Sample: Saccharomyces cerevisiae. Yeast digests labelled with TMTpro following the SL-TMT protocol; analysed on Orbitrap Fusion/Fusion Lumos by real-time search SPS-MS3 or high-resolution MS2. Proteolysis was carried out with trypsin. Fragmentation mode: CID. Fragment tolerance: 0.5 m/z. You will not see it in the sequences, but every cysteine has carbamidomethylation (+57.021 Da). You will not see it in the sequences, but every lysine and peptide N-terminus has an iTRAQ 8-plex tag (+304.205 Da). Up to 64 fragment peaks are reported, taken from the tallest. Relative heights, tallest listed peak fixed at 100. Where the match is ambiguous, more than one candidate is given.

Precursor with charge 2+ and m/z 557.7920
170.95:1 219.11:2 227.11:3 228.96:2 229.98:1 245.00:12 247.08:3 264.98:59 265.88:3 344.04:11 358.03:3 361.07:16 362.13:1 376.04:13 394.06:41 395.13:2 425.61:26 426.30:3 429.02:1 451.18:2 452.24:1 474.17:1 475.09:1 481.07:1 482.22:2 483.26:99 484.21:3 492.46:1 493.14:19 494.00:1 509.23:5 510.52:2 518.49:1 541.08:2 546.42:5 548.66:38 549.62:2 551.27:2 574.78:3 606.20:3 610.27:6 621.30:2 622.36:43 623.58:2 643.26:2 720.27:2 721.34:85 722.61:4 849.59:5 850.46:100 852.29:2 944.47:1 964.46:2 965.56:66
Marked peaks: 247.08 -> y(2)-H2O | 264.98 -> y(2) | 376.04 -> y(3)-H2O | 394.06 -> y(3) | 395.13 -> y(3) isotope | 493.14 -> y(4) | 494.00 -> y(4) isotope | 509.23 -> b(2) | 548.66 -> precursor-H2O++ | 606.20 -> y(5) | 622.36 -> b(3) | 721.34 -> b(4) | 850.46 -> b(5) | 965.56 -> b(6)
Rank 1: GFIVEDM
Confidence: 0.99
Modified residues: only the fixed ones | Elemental formula: C43[13C]7H79N10[15N]O15S | Monoisotopic mass: 1113.5683 Da | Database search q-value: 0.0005 | From protein: Large ribosomal subunit protein uL6B (RPL9B, P51401) | Position in protein: 185-191 | Protein's organism: Saccharomyces cerevisiae | Observed mass: 1113.569 Da | Order not shown by the fragments: G1-F2